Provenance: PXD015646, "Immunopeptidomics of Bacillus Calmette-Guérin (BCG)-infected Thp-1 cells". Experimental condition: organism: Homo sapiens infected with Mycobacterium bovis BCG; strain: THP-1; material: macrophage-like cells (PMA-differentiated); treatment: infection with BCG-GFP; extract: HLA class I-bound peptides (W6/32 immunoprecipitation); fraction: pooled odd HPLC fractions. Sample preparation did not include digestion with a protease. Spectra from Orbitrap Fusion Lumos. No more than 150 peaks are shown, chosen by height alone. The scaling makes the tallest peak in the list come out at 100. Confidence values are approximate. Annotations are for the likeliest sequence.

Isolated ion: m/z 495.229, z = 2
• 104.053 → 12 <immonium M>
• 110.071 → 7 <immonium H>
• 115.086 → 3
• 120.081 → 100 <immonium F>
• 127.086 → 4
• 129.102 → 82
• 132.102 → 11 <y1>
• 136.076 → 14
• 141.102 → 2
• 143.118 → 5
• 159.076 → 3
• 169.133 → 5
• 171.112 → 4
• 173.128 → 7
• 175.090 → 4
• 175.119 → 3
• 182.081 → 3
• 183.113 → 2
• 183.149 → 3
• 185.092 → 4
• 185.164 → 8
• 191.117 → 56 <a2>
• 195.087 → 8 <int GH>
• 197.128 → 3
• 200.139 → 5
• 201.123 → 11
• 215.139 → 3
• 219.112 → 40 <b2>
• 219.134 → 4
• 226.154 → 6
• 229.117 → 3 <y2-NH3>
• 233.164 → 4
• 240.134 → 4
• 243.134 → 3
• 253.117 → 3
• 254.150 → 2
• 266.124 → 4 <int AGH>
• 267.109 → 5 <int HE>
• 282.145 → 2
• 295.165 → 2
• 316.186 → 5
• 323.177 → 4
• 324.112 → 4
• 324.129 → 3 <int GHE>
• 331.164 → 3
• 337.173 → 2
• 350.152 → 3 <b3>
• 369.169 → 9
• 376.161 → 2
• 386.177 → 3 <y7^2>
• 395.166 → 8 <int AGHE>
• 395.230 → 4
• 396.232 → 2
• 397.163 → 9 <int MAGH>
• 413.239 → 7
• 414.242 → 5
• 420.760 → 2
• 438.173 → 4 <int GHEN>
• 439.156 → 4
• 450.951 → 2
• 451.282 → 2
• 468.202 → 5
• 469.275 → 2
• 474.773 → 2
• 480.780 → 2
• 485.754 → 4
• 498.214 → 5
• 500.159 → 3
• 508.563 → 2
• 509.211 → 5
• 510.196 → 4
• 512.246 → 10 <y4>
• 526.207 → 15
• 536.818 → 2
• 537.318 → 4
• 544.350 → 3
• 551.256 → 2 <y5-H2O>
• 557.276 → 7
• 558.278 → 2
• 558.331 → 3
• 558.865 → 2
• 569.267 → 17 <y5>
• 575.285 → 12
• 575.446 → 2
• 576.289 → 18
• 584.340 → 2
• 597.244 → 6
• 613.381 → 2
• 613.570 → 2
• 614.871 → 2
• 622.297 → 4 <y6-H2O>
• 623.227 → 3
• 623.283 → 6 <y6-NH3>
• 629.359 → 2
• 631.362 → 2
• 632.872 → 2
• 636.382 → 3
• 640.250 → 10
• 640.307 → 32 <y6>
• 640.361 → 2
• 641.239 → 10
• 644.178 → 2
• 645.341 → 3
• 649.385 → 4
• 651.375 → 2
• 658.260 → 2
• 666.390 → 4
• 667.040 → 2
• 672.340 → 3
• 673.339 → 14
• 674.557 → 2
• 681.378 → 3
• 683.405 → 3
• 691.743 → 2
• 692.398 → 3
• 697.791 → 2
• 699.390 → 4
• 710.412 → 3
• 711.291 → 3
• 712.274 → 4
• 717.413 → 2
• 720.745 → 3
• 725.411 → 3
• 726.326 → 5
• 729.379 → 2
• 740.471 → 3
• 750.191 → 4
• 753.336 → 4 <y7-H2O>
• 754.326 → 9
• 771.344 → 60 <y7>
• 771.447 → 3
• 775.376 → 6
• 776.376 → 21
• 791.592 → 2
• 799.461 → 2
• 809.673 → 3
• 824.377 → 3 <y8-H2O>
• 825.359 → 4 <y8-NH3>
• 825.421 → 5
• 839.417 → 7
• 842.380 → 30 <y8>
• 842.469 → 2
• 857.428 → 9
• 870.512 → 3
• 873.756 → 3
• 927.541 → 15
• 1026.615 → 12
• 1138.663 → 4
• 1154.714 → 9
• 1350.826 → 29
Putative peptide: FAMAGHENL
Assignment confidence: confident
Theoretical neutral mass: 988.4437 Da; Matched intensity: 41%; Backbone bonds with an ion: 6 of 8; Protein match: Transcription factor HIVEP2 (HIVEP2, P31629); Residues: 742-750; Observed mass: 988.443 Da; Residues whose order the peaks leave open: H6-N8